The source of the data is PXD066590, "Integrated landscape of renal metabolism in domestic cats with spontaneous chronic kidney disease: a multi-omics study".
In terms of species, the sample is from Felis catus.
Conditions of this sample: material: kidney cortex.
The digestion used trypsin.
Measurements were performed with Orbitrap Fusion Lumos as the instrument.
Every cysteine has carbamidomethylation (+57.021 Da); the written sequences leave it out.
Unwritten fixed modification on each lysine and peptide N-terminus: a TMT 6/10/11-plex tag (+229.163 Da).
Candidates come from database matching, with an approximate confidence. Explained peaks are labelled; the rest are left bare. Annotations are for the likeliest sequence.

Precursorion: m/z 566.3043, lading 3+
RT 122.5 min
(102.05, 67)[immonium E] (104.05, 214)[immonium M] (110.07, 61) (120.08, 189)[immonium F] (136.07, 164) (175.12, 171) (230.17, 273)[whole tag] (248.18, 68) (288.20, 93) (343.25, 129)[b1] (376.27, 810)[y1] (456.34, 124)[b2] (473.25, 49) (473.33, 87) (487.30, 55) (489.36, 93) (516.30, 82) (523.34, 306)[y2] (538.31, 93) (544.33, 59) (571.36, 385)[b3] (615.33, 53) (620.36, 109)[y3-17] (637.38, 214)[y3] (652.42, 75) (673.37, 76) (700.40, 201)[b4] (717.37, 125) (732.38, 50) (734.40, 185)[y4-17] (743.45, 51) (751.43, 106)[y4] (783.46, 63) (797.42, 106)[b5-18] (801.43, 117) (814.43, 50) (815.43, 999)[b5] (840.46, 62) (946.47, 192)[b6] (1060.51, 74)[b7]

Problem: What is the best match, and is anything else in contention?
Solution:
- LLDEDMNNFK	firm, 99%

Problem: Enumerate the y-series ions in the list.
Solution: y1, y2, y3 and y4.

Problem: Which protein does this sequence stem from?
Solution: Inter-alpha-trypsin inhibitor heavy chain H3 (ITIH3, A0ABI8ADJ3), residues 500 to 509.

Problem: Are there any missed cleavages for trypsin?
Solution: Zero missed sites.